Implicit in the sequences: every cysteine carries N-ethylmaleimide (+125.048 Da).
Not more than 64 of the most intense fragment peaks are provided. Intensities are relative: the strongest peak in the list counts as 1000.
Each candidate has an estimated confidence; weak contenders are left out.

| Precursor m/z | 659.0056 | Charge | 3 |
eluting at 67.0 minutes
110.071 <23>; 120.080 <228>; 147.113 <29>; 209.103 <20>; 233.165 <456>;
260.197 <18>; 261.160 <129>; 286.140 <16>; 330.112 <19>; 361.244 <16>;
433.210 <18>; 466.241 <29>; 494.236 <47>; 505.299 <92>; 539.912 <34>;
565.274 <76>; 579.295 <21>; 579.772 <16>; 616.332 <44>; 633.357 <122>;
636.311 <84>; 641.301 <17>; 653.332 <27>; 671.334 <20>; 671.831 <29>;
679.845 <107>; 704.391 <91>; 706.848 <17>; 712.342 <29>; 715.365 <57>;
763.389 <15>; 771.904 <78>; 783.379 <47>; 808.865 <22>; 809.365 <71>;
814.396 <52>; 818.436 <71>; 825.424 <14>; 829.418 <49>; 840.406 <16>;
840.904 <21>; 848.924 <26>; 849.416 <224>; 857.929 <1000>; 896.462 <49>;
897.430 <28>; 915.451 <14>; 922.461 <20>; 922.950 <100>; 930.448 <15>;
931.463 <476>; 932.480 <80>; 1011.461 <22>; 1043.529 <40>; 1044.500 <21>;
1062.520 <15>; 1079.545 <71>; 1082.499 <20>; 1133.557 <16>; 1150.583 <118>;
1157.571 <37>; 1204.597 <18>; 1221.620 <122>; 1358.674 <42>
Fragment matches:
147.113 → y1+ +K
260.197 → y2+ +L
361.244 → y3+ +T
505.299 → y5+ +GS
633.357 → y6+ +Q
704.391 → y7+ +A
818.436 → y8+ +N
932.480 → y9+ +N
1079.545 → y10+ +F
1150.583 → y11+ +A
1221.620 → y12+ +A
1358.674 → y13+ +H
679.845 → y13++
715.365 → y14++ +A
771.904 → y15++ +L
829.418 → y16++ +D
857.929 → y17++ +G
931.463 → y18++ +F
261.160 → b2+ +LF
433.210 → b4+ +GD
825.424 → b8+
896.462 → b9+ +A
1043.529 → b10+ +F
1157.571 → b11+ +N
579.295 → b11++
636.311 → b12++ +N
671.831 → b13++ +A
616.332 → y6-NH3+
915.451 → y9-NH3+
1062.520 → y10-NH3+
1133.557 → y11-NH3+
1204.597 → y12-NH3+
671.334 → y13-NH3++
706.848 → y14-NH3++
763.389 → y15-NH3++
848.924 → y17-H2O++
922.461 → y18-H2O++
922.950 → y18-NH3++
233.165 → a2+
653.332 → precursor-NH3+++
209.103 → internal AH
286.140 → internal GDL
110.071 → imm(H)
120.080 → imm(F)
Assignment: LFGDLAHAAFNNAQGSTLK (99%)
Elemental formula: C88H135N25O27; Precursor mass error: -0.5 ppm; Share of listed intensity explained: 83%; Backbone bonds with an ion: 17 of 18; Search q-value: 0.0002; Protein's organism: Rhodotorula toruloides; Observed mass: 1973.995 Da; Stretches of unproven order: G15-S16

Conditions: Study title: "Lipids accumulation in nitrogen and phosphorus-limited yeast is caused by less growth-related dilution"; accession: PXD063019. Species in the dataset: Yarrowia lipolytica and Rhodotorula toruloides. Sample conditions: strain: IFO0880; material: cells; method: label-free data-dependent acquisition, Orbitrap Fusion Lumos. The proteins were cleaved with trypsin. Ions fragmented via HCD.